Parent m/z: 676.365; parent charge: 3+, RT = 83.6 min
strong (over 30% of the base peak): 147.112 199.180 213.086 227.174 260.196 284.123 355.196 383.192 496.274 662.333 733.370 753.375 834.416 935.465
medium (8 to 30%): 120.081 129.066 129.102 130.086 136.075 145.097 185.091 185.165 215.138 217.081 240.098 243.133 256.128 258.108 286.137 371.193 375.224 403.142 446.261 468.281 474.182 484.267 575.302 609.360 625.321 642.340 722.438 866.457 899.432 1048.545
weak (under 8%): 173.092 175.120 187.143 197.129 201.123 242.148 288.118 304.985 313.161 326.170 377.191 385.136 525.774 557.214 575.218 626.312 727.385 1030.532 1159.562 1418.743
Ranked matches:
1. LLPDAVLEQLTTASEADIK (0.99)
Elemental formula: C89H151N21O32 | Monoisotopic mass: 2026.0834 Da | Share of listed intensity explained: 79% | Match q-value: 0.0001 | Taxon: Mus musculus | Observed mass: 2026.073 Da
Peak annotations: y1-H2O = 129.102 | y1-NH3 = 130.086 | int TA-CO = 145.097 | y1 = 147.112 | int TA = 173.092 | int PD-CO = 185.091 | int LT-CO = 187.143 | int LT-H2O = 197.129 | a2 = 199.180 | int PD = 213.086 | int LT = 215.138 | int SE = 217.081 | b2 = 227.174 | int EQ-H2O = 240.098 | int QL = 242.148 | int LE = 243.133 | int EQ = 258.108 | y2 = 260.196 | int PDA = 284.123 | int DAV = 286.137 | int ASE = 288.118 | int LPD = 326.170 | int LEQ = 371.193 | y3 = 375.224 | int PDAV = 383.192 | int SEAD = 403.142 | y4 = 446.261 | int PDAVL = 496.274 | y5 = 575.302 | b6 = 609.360 | int PDAVLE = 625.321 | y6 = 662.333 | b7 = 722.438 | y7 = 733.370 | y8 = 834.416 | y9 = 935.465 | y10-H2O = 1030.532 | y10 = 1048.545 | y13 = 1418.743

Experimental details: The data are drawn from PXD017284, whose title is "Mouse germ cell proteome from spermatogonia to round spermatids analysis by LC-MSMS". Sample source (organism): Mus musculus. Sample details: material: male germ cells; fraction: fraction 3. The digesting enzyme was trypsin. Fragment spectra were generated by HCD and measured on Q Exactive HF.